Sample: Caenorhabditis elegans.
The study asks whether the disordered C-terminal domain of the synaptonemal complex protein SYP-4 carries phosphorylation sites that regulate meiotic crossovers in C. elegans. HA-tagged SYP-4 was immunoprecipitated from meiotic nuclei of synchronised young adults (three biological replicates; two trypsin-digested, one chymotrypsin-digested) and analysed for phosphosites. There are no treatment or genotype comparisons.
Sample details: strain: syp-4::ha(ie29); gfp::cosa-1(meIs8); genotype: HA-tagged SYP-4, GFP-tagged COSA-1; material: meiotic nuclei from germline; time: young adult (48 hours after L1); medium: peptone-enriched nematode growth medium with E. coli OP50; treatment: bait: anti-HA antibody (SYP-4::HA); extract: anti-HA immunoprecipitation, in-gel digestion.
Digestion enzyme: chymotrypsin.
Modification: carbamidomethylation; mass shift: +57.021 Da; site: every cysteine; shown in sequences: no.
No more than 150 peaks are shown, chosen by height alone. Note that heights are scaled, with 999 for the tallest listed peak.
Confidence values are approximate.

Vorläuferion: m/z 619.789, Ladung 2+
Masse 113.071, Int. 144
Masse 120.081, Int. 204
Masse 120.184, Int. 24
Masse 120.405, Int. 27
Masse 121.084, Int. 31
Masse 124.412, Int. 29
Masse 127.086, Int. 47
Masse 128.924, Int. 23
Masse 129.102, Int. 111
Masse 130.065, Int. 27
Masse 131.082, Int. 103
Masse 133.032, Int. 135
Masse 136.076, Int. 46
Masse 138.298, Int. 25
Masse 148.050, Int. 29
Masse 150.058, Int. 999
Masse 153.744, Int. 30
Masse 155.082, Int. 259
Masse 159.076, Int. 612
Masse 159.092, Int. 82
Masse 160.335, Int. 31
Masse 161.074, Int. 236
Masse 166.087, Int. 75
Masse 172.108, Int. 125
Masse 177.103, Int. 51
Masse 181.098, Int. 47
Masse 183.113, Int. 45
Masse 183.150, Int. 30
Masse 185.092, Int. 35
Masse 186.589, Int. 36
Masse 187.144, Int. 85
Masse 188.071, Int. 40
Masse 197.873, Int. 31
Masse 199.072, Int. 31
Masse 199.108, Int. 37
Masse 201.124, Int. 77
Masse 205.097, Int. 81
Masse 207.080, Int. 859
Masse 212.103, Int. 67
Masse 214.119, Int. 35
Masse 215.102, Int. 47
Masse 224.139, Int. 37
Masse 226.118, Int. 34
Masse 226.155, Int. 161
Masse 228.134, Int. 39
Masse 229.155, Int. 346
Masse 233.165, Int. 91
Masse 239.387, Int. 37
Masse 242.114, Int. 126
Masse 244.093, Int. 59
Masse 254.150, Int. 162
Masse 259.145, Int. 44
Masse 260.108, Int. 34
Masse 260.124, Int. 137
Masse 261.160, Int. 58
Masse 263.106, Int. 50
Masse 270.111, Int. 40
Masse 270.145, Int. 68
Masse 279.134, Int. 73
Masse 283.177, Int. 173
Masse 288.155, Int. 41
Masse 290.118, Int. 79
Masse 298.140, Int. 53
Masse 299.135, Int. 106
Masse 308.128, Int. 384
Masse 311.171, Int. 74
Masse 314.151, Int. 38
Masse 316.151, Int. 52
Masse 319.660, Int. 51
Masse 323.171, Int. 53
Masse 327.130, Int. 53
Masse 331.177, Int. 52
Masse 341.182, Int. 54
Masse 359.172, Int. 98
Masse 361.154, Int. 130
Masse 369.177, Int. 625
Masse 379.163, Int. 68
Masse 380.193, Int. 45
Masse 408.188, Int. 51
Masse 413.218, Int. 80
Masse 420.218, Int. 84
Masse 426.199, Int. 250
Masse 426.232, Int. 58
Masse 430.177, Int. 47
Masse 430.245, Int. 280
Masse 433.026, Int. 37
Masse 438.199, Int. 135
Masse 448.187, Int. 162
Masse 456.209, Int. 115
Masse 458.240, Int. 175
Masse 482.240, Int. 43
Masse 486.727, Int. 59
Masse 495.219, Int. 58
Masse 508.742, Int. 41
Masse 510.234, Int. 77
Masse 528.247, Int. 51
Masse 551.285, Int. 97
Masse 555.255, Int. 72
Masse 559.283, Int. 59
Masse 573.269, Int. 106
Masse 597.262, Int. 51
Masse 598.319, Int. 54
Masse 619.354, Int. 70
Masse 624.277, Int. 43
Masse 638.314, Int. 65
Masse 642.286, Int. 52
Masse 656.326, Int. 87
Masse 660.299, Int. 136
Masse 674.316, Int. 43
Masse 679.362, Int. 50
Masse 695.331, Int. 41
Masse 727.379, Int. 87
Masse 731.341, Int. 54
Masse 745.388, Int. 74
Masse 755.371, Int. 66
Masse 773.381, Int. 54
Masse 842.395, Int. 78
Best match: FGPGVDSISATGM
Assignment confidence: very high
Elemental formula: C53H83N13O19S
Matched intensity: 47%
Cleavages seen: 10 of 12
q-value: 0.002
Protein: Probable aconitate hydratase, mitochondrial (aco-2, P34455)
Residues: 265-277
Organism: Caenorhabditis elegans
Specificity: one end was not made by the enzyme
Residues the ladder does not order: F1-G2, P3-G4
Peak annotations:
- 150.058: y1
- 207.080: y2
- 308.128: y3
- 379.163: y4
- 205.097: b2
- 359.172: b4
- 458.240: b5
- 573.269: b6
- 660.299: b7
- 773.381: b8
- 290.118: y3-H2O
- 361.154: y4-H2O
- 448.187: y5-H2O
- 555.255: b6-H2O
- 642.286: b7-H2O
- 755.371: b8-H2O
- 177.103: a2
- 331.177: a4
- 430.245: a5
- 745.388: a8
- 212.103: int. GPG
- 242.114: int. SAT-H2O
- 254.150: int. PGV
- 260.124: int. SAT
- 270.145: int. SIS-H2O
- 288.155: int. SIS
- 298.140: int. DSI-H2O
- 311.171: int. GPGV
- 316.151: int. DSI
- 369.177: int. PGVD
- 456.209: int. PGVDS
- 120.081: imm(F)
- 121.084: imm(F) 13C